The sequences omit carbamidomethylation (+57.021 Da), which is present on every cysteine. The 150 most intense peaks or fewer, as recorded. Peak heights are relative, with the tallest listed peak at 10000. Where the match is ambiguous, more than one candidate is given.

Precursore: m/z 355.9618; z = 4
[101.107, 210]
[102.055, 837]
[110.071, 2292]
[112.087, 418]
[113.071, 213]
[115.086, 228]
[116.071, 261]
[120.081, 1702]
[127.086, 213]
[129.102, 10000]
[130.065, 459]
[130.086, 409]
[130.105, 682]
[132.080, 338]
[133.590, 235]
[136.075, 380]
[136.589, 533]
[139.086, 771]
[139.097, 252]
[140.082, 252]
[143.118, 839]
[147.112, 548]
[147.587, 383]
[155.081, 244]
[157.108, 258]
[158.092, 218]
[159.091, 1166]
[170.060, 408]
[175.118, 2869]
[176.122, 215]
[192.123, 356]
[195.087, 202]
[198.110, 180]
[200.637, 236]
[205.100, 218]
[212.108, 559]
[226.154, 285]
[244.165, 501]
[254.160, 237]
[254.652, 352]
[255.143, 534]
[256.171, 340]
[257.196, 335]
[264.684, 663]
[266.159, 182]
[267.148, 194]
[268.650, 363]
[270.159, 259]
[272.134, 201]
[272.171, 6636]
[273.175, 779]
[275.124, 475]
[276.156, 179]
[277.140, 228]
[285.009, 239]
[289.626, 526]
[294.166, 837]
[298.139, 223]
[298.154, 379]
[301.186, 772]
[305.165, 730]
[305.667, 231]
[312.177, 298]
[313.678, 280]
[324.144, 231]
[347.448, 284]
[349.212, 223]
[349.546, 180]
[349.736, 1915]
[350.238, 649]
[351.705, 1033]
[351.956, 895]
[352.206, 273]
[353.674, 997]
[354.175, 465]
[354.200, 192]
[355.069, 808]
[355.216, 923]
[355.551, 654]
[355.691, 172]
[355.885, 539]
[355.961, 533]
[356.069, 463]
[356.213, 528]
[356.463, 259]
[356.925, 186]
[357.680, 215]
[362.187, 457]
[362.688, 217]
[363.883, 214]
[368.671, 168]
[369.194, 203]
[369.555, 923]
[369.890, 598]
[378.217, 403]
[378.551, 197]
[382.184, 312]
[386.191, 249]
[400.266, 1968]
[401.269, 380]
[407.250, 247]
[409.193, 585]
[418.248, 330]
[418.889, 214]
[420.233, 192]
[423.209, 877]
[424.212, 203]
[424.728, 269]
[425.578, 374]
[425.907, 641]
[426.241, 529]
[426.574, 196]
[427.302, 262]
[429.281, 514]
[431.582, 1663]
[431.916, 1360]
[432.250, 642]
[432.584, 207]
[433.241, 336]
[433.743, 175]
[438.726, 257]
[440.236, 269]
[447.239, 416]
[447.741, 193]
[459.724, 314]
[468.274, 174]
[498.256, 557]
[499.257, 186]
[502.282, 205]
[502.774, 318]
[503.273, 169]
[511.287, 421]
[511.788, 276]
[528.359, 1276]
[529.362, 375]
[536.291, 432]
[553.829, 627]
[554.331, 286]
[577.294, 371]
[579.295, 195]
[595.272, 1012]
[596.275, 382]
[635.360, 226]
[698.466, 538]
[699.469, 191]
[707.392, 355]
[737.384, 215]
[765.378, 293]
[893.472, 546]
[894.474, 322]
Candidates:
1) KWHRN[Deamidated]GIKKPR | 99%
Elemental formula: C64H105N23O14; Calculated mass: 1419.8211 Da; Precursor mass error: -2.1 ppm; Explained intensity: 52%; Observed mass: 1419.818 Da
Ions assigned:
175.118 y_1
272.171 y_2
136.589 y_2++
400.266 y_3
200.637 y_3++
528.359 y_4
264.684 y_4++
698.466 y_6
349.736 y_6++
407.250 y_7++
553.829 y_9++
369.555 y_9+++
431.582 y_10+++
158.092 b_2++
362.187 b_5++
893.472 b_7
447.239 b_7++
511.287 b_8++
157.108 y_1-H2O
254.160 y_2-H2O
255.143 y_2-NH3
192.123 y_3-NH3++
256.171 y_4-NH3++
298.154 b_2-NH3
353.674 b_5-NH3++
382.184 b_6-NH3++
438.726 b_7-NH3++
502.282 b_8-H2O++
502.774 b_8-NH3++
101.107 a_1
351.705 parent-NH3++++
355.961 parent++++
226.154 internal KP
257.196 internal KK
272.134 internal RN[Deamidated]
294.166 internal HR
324.144 internal WH
409.193 internal HRN[Deamidated]
427.302 internal GIKK
595.272 internal WHRN[Deamidated]
110.071 immonium H
112.087 immonium R-NH3
159.091 immonium W
176.122 y_1 13C
273.175 y_2 13C
350.238 y_6++ 13C
351.956 parent-NH3++++ 13C
352.206 parent-NH3++++ 13C2
354.175 b_5-NH3++ 13C
356.213 parent++++ 13C
356.463 parent++++ 13C2
362.688 b_5++ 13C
369.890 y_9+++ 13C
401.269 y_3 13C
431.916 y_10+++ 13C
432.250 y_10+++ 13C2
432.584 y_10+++ 13C3
447.741 b_7++ 13C
503.273 b_8-NH3++ 13C
511.788 b_8++ 13C
529.362 y_4 13C
554.331 y_9++ 13C
596.275 internal WHRN[Deamidated] 13C
699.469 y_6 13C
894.474 b_7 13C

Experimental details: Origin (species): Homo sapiens. enzyme=trypsin. Frag. method: HCD.